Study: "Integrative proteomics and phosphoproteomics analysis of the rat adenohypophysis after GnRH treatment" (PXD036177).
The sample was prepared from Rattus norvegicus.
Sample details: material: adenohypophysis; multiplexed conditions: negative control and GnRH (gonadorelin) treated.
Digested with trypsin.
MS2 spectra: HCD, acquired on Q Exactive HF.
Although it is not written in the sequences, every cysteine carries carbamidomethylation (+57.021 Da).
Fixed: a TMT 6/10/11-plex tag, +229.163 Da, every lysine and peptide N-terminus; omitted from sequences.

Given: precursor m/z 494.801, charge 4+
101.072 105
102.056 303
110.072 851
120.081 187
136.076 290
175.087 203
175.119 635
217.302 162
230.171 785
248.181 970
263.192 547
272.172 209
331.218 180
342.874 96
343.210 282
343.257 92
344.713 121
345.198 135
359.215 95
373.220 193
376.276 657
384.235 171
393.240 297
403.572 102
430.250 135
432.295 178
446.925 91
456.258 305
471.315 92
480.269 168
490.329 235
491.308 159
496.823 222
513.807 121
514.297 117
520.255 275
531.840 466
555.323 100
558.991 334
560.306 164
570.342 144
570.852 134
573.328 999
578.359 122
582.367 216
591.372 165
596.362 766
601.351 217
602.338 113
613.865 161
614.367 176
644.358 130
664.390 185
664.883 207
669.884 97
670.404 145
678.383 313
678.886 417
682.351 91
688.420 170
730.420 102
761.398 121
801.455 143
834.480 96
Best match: KYIQAEPPTNK (0.99)
Formula: C82[13C]12H153N18[15N]3O24
Theoretical neutral mass: 1975.1711 Da
Explained intensity: 28%
Bonds covered: 6 of 10
From protein: SWI/SNF related, matrix associated, actin dependent regulator of chromatin, subfamily c, member 2 (Smarcc2, D4A510)
Species: Rattus norvegicus
Peak identities:
imm. Q 101.072
imm. E 102.056
imm. Y 136.076
whole tag 230.171
y4^2+ 344.713
y1 376.276
y5-H2O^2+ 384.235
y5^2+ 393.240
b3^2+ 432.295
b5^2+ 531.840
y3 591.372
b6^2+ 596.362
y4-H2O 670.404
y4 688.420